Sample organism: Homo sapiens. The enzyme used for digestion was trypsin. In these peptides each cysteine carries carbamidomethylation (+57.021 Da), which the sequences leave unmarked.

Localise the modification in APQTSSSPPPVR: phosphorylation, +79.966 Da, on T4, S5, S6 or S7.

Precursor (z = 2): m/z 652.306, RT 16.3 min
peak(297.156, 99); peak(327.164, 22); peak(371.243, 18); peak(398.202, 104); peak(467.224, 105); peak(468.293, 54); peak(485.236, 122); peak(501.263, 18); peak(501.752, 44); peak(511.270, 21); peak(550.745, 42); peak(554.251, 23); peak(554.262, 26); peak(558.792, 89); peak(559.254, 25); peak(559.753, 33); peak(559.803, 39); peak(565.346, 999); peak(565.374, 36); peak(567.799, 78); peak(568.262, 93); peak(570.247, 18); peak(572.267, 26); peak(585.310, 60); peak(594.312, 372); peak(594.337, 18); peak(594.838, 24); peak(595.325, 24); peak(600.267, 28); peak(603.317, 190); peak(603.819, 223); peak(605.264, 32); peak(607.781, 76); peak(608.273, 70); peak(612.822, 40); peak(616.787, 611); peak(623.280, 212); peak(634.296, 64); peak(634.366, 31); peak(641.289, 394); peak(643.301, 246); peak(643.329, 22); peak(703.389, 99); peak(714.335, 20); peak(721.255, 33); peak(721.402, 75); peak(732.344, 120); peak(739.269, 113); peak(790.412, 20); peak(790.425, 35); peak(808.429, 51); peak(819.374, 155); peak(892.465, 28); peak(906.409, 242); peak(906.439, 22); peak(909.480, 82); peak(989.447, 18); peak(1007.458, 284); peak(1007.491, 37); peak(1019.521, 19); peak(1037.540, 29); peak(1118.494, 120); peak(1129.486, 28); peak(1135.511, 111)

The site of modification is S7; the peptide is APQTSSS[Phospho]PPPVR. What is seen for b6 at 572.267 and y6 at 732.344 fits S7 and does not fit S6. Judged by b5 at 485.236, y6 at 732.344 and y7 at 819.374, the fit is to S7 and not to S5. What is seen for b5 at 485.236, y7 at 819.374 and y8 at 906.409 fits S7 and does not fit T4.

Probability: 99%
Annotated peaks: {"297.16": "b3", "327.16": "internal PQT", "371.24": "y3", "398.20": "b4", "467.22": "b5-H2O", "468.29": "y4", "485.24": "b5", "554.26": "b6-H2O", "559.25": "y10-H2O 2+", "559.75": "y10-NH3 2+", "565.35": "y5", "567.80": "y11-H3PO4 2+", "568.26": "y10 2+", "572.27": "b6", "603.32": "p-H3PO4 2+", "603.82": "p-H3PO4 2+ iso1", "607.78": "y11-H2O 2+", "608.27": "y11-NH3 2+", "616.79": "y11 2+", "634.37": "y6-H3PO4", "641.29": "b7-H3PO4", "643.30": "p-H2O 2+", "714.34": "y6-H2O", "721.26": "b7-H2O", "721.40": "y7-H3PO4", "732.34": "y6", "739.27": "b7", "808.43": "y8-H3PO4", "819.37": "y7", "906.41": "y8", "909.48": "y9-H3PO4", "989.45": "y9-H2O", "1007.46": "y9", "1037.54": "y10-H3PO4", "1118.49": "y10-NH3", "1129.49": "b11", "1135.51": "y10"}